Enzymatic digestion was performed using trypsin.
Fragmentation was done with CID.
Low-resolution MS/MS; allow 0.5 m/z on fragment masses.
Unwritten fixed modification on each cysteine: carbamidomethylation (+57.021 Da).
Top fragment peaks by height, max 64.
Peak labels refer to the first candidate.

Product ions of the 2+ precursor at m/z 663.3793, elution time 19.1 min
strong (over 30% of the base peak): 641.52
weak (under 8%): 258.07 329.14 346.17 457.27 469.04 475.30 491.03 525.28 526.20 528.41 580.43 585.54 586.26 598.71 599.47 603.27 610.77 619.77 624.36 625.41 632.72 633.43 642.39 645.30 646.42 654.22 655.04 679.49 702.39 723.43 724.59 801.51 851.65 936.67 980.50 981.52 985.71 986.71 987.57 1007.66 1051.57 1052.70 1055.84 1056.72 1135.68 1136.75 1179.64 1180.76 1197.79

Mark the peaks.
346.17 -> y3 +AQK | 603.27 -> y5 +QE | 702.39 -> y6 +V | 801.51 -> y7 +V | 624.36 -> b6 | 723.43 -> b7 +V | 980.50 -> b9 +QE | 1051.57 -> b10 +A | 1179.64 -> b11 +Q | 625.41 -> b6+i | 724.59 -> b7+i | 981.52 -> b9+i | 1052.70 -> b10+i

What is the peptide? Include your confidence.
1. [Delta:H(2)C(2)]-TGRAIVVQEAQK: 85%
2. something else: 15%

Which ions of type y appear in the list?
y3, y5, y6 and y7.

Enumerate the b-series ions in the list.
b6, b7, b9, b10 and b11.

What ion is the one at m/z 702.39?
Peak m/z 702.39 -> y6: the last 6 residues (VQEAQK), charge 1+.